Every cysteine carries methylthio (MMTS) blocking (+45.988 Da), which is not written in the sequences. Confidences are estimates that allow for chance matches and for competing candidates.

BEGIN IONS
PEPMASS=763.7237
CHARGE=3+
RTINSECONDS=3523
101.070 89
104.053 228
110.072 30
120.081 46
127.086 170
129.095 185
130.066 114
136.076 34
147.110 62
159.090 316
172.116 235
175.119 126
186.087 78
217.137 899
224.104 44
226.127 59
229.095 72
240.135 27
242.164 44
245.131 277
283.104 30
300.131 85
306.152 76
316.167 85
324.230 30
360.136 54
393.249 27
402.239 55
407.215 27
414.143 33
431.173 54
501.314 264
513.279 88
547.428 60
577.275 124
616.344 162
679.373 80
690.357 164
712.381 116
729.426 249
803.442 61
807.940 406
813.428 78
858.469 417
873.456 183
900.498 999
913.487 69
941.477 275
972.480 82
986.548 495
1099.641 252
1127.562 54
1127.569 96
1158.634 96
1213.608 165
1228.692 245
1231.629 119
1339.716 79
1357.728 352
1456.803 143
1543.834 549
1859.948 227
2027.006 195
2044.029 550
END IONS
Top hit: MLANNMASVEELKEIDVQVR, 99%
Modifications: none
Molecular formula: C96H165N27O33S2
Theoretical neutral mass: 2288.1505 Da
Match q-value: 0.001
Protein: Pyruvate dehydrogenase E1 component subunit alpha (PDHA1, A0AAD8DF95)
Location: 333-352
Order taken from the database: M1-L2, L12-K13, V17-V19
Labelled peaks: {"imm Q": 101.070, "imm M": 104.053, "y1": 175.119, "int AN": 186.087, "a2": 217.137, "int NN": 229.095, "b2": 245.131, "int ANN": 300.131, "b3": 316.167, "int NNM": 360.136, "int ANNM": 431.173, "y4": 501.314, "y5": 616.344, "y11^2": 679.373, "y6": 729.426, "y14^2": 807.940, "y7": 858.469, "y15^2": 873.456, "y9": 1099.641, "y10": 1228.692, "y11-18": 1339.716, "y11": 1357.728, "y12": 1456.803, "y13": 1543.834, "y16": 1859.948, "y18-18": 2027.006}

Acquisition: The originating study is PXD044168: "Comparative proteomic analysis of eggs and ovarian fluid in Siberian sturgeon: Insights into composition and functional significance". Sample: Acipenser baerii. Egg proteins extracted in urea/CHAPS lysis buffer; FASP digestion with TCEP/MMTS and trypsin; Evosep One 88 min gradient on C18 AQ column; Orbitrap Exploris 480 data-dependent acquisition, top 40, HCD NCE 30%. Peptides were produced with trypsin as the protease. Instrument used: Orbitrap Exploris 480.